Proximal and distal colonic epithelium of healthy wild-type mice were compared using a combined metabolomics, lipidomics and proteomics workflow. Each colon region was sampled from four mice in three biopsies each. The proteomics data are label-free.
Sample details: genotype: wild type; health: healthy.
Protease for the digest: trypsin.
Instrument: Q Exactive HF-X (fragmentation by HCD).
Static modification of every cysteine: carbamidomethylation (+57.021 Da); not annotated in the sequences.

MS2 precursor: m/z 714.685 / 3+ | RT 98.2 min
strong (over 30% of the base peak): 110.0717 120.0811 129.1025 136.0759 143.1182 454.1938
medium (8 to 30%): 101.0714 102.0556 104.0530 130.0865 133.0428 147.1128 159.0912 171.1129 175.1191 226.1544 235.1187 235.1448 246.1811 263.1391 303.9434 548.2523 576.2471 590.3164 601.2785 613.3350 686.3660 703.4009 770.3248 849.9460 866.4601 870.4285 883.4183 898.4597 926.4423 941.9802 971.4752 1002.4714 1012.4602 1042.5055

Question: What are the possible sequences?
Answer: PHLCDFIETYYLSEQVK
Match probability: 90%

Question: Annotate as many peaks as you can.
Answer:
mz,ion
101.0714,imm Q
102.0556,imm E
110.0717,imm H
120.0811,imm F
129.1025,y1-H2O
130.0865,y1-NH3
133.0428,imm C(cam)
136.0759,imm Y
147.1128,y1
235.1187,b2
246.1811,y2
548.2523,b9-H2O++
590.3164,y5
686.3660,y6-NH3
703.4009,y6
770.3248,b6
866.4601,y7
883.4183,b7
1012.4602,b8

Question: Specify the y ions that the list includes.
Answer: y1, y2, y5, y6 and y7.

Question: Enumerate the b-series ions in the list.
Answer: b2, b6, b7 and b8.